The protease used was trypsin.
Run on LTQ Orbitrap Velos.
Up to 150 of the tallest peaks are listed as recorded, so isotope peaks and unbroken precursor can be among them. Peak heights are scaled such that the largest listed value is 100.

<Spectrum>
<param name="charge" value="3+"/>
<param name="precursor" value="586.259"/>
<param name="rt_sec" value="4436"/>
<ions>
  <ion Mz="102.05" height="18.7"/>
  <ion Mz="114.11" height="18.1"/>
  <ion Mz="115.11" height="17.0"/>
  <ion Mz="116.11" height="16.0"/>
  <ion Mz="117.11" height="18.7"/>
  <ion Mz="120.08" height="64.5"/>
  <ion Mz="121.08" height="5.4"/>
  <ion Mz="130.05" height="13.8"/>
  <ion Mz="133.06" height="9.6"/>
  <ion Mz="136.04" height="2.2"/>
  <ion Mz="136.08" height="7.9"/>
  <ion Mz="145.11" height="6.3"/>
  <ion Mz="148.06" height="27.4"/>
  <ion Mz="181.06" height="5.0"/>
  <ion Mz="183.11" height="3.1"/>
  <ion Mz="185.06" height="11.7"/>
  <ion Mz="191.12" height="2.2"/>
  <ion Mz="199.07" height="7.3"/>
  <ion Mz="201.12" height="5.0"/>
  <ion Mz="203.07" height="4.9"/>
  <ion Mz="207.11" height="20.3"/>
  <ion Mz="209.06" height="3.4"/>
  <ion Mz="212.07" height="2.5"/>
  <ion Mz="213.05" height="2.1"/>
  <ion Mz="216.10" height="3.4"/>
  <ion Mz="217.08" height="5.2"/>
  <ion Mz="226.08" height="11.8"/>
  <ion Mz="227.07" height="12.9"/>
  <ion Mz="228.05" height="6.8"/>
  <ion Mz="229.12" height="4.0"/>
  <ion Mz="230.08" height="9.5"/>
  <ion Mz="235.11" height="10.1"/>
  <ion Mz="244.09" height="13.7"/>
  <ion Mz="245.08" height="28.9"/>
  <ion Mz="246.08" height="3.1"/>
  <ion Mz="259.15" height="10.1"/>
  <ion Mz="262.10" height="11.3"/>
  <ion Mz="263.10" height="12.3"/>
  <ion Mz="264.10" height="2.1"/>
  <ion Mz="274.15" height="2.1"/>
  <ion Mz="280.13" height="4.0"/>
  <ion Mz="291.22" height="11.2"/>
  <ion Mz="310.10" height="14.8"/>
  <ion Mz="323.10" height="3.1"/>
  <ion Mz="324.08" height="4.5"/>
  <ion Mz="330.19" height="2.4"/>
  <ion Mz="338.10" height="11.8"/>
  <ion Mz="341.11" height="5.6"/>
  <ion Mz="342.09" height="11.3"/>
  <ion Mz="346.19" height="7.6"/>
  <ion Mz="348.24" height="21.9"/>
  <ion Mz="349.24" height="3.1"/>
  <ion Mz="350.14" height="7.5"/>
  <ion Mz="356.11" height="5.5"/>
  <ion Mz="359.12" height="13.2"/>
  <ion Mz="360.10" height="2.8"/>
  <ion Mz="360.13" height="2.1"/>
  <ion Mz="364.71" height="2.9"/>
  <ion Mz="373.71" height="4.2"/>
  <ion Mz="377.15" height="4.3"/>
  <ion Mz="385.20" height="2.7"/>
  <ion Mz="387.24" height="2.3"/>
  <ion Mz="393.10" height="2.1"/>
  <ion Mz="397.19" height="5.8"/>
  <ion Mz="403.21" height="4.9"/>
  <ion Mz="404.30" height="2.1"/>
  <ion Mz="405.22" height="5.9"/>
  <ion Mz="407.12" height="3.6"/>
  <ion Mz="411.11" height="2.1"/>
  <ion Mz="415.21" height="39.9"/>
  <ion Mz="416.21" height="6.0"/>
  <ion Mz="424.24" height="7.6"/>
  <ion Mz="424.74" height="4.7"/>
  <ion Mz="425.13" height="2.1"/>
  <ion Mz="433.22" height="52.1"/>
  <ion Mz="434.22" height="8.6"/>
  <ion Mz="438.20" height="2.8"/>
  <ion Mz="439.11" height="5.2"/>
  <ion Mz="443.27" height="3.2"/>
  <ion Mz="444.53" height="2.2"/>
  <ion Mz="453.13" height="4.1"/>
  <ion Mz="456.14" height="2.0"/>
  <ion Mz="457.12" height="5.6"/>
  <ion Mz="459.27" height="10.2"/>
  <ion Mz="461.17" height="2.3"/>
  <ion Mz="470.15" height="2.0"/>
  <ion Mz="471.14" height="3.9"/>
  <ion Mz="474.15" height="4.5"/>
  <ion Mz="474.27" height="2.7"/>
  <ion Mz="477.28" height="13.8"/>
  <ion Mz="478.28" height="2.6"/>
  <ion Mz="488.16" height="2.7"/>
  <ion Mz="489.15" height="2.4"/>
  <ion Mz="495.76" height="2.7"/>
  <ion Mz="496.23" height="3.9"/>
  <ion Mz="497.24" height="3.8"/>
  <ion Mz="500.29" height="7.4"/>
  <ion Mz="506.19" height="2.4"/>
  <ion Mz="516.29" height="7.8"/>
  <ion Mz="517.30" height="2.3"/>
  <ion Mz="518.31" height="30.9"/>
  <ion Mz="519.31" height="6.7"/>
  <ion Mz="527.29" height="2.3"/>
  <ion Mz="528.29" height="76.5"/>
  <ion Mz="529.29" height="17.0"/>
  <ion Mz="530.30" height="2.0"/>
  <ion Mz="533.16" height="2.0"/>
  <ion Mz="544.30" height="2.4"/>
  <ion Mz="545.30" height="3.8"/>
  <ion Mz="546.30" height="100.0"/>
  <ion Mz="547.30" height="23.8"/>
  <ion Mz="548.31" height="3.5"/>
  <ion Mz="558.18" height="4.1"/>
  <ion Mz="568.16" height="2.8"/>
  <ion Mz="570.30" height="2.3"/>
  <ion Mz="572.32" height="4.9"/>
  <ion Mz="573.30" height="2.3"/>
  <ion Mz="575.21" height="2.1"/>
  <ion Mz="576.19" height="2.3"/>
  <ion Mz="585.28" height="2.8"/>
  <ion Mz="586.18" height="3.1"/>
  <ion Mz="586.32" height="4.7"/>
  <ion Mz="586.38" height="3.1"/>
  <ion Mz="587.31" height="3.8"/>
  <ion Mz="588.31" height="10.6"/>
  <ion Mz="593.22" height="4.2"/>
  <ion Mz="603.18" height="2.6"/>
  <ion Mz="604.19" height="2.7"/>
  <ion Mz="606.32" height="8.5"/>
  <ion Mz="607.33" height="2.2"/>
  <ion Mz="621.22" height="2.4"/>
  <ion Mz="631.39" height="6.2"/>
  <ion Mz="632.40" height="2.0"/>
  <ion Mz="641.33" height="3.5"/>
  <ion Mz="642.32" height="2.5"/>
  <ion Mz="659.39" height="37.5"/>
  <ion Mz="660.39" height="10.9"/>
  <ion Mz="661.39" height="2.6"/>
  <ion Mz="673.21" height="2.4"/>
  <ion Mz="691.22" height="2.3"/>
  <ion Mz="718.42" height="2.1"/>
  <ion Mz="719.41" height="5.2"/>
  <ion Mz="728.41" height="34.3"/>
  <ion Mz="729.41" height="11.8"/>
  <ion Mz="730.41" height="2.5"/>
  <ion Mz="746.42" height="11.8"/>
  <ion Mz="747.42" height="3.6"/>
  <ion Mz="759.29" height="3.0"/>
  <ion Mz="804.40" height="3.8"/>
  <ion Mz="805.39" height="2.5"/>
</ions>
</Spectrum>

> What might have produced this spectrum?
(+144.10)-NSSLLSFDNEDENE (99%)

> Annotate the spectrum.
102.05: immonium E, 114.11: reporter, 115.11: reporter, 116.11: reporter, 117.11: reporter, 120.08: immonium F, 121.08: immonium F M+1, 130.05: y1-H2O+, 148.06: y1+, 183.11: int. SL-H2O, 201.12: int. SL, 207.11: int. SF-CO, 230.08: int. DN, 235.11: int. SF, 244.09: y2-H2O+, 245.08: y2-NH3+, 246.08: y2-NH3+ M+1, 259.15: b1+, 262.10: y2+, 263.10: int. FD, 341.11: int. DNE-H2O, 346.19: b2+, 350.14: int. SFD, 359.12: int. DNE, 377.15: int. FDN, 405.22: a3+, 415.21: b3-H2O+, 416.21: b3-H2O+ M+1, 433.22: b3+, 434.22: b3+ M+1, 474.15: int. DNED, 488.16: y4-H2O+, 489.15: y4-NH3+, 506.19: int. FDNE, 518.31: a4+, 519.31: a4+ M+1, 528.29: b4-H2O+, 529.29: b4-H2O+ M+1, 530.30: b4-H2O+ M+2, 546.30: b4+, 547.30: b4+ M+1, 548.31: b4+ M+2, 631.39: a5+, 632.40: a5+ M+1, 659.39: b5+, 660.39: b5+ M+1, 661.39: b5+ M+2, 718.42: a6+, 728.41: b6-H2O+, 729.41: b6-H2O+ M+1, 730.41: b6-H2O+ M+2, 746.42: b6+, 747.42: b6+ M+1

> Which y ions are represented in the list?
y1 and y2.